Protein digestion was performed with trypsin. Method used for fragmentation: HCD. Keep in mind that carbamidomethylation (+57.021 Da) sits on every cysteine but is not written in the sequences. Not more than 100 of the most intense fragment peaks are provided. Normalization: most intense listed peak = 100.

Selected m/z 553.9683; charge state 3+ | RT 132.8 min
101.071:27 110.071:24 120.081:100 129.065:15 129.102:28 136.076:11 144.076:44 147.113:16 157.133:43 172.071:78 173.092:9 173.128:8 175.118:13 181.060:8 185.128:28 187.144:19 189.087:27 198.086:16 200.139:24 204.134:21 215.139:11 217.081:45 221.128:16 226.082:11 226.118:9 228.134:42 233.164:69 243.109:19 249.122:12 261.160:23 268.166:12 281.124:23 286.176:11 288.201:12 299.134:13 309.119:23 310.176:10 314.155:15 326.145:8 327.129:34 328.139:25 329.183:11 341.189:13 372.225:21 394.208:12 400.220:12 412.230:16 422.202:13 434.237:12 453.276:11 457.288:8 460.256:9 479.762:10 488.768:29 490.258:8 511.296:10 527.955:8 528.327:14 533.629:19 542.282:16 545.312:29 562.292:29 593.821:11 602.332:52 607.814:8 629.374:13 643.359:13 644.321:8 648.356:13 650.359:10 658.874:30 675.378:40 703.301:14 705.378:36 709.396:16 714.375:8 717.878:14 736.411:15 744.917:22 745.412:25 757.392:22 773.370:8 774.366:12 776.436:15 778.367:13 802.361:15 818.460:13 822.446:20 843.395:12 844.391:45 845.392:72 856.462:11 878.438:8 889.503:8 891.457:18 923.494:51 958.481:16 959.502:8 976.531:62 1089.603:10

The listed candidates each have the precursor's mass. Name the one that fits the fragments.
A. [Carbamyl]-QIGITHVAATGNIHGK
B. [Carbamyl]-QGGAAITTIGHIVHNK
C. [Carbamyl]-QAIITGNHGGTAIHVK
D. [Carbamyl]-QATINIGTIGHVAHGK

Option D. Matched b and y ions: 6 for A, 6 for B, 8 for C and 19 for D.

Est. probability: 0.99
Peaks accounted for: {"101.071": "imm Q", "110.071": "imm H", "129.102": "y1-H2O+", "144.076": "a1+", "147.113": "y1+", "172.071": "b1+", "204.134": "y2+", "226.082": "b2-NH3+", "243.109": "b2+", "268.166": "internal-ATI-H2O", "286.176": "internal-ATI", "326.145": "b3-H2O+", "327.129": "b3-NH3+", "329.183": "internal-TIN", "341.189": "y3+", "400.220": "internal-ATIN", "412.230": "y4+", "460.256": "y9++", "479.762": "y10-H2O++", "488.768": "y10++", "511.296": "y5+", "545.312": "y11++", "593.821": "y12-NH3++", "602.332": "y12++", "648.356": "y6+", "650.359": "y13-NH3++", "658.874": "y13++", "705.378": "y7+", "709.396": "y14++", "744.917": "y15++", "745.412": "y15++ isotope", "757.392": "b15++", "818.460": "y8+", "959.502": "y10-NH3+", "976.531": "y10+"}